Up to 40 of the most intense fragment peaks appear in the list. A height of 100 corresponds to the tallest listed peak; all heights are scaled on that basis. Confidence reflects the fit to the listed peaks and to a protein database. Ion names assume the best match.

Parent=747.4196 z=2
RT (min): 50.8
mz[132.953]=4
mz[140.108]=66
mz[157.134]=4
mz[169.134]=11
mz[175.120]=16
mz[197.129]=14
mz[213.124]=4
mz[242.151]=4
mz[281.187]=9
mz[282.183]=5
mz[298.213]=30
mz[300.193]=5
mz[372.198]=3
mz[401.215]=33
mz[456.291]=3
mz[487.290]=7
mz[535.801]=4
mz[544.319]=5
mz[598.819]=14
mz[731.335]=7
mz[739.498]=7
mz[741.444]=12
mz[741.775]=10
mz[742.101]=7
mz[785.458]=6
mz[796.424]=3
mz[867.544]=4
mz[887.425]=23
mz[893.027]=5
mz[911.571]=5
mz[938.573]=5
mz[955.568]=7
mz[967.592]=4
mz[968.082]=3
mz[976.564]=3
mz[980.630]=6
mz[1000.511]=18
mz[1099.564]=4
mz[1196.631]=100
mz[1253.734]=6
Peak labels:
| m/z | ion |
|---|---|
| 175.120 | y1 |
| 401.215 | y3 |
| 731.335 | y6 |
| 887.425 | y8 |
| 1000.511 | y9 |
| 1196.631 | y11 |
| 598.819 | y11^2 |
| 298.213 | b2 |
| 281.187 | b2-NH3 |
| 169.134 | internal PV-CO |
| 197.129 | internal PV |
| 282.183 | internal K(+56.03)P |
Top hit: LK(+56.03)PVIGVNTDPER
Confidence: 0.90
Formula: C66H112N18O21
Theoretical neutral mass: 1492.8249 Da
Error: -0.2 ppm
Intensity explained: 57%
Bond coverage: 6 of 12
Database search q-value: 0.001
Stretches of unproven order: L1-K2, P3-V4, G6-V7, N8-D10, P11-E12

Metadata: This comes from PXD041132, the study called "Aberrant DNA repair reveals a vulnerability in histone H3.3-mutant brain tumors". The biological source of the sample is Homo sapiens. Conditions of this sample: strain: U2OS; material: cells (histone gel bands from total extract). Protease for the digest: trypsin. Spectra were recorded on Q Exactive HF using HCD fragmentation.